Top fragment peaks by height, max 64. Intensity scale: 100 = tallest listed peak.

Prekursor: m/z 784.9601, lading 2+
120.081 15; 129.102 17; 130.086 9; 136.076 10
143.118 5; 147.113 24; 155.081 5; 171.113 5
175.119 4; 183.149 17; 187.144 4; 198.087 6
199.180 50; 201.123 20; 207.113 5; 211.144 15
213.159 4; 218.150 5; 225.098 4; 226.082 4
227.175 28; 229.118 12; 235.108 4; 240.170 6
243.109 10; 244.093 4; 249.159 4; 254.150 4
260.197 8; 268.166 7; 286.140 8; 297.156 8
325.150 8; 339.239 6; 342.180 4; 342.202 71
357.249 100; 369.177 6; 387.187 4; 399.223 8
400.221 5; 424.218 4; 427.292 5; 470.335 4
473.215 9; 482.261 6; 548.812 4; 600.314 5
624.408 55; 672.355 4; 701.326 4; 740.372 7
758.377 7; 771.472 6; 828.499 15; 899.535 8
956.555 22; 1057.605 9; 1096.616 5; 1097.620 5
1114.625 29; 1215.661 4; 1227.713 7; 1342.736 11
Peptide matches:
  ILDLGTGAGFPGIPLK 99%
Molecular formula: C74H121N17O20; Precursor mass error: +5.3 ppm; Intensity explained: 79%; Bonds covered: 13 of 15; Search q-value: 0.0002; Protein: Ribosomal RNA small subunit methyltransferase G (rsmG, C7GCL4); Location: 79-94; Precursor neutral mass: 1567.906 Da; Order taken from the database: P11-G12
Identified fragments: 120.081 -> immonium F; 129.102 -> y1-H2O; 130.086 -> y1-NH3; 143.118 -> int(LG-CO); 147.113 -> y1; 155.081 -> int(PG); 171.113 -> int(LG); 183.149 -> int(IP-CO); 199.180 -> a2; 201.123 -> int(LD-CO); 211.144 -> int(IP); 227.175 -> b2; 229.118 -> int(LD); 260.197 -> y2; 268.166 -> int(PGI); 286.140 -> int(DLG); 339.239 -> y3-H2O; 342.202 -> b3; 357.249 -> y3; 387.187 -> int(DLGT); 399.223 -> int(LDLG); 470.335 -> y4; 548.812 -> y12-H2O++; 624.408 -> y6; 771.472 -> y7; 828.499 -> y8; 899.535 -> y9; 956.555 -> y10; 1057.605 -> y11; 1096.616 -> y12-H2O; 1097.620 -> y12-H2O iso1; 1114.625 -> y12; 1227.713 -> y13; 1342.736 -> y14

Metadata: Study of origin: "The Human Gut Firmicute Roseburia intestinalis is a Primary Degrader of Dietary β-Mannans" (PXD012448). Organism: Roseburia intestinalis L1-82. Mid-exponential cultures; bead-beating lysis, TCA precipitation, SDS-PAGE cut into five slices, in-gel tryptic digestion, C18 ZipTip desalting; nanoLC-MS/MS on Q Exactive; MaxQuant label-free quantification. The sample: strain: L1-82; genome: PRJNA30005; medium: YCFA with 0.5% acetylated galactoglucomannan; time: mid-exponential phase. The protein sample was treated with trypsin for digestion. Spectra from Q Exactive, fragmentation method HCD.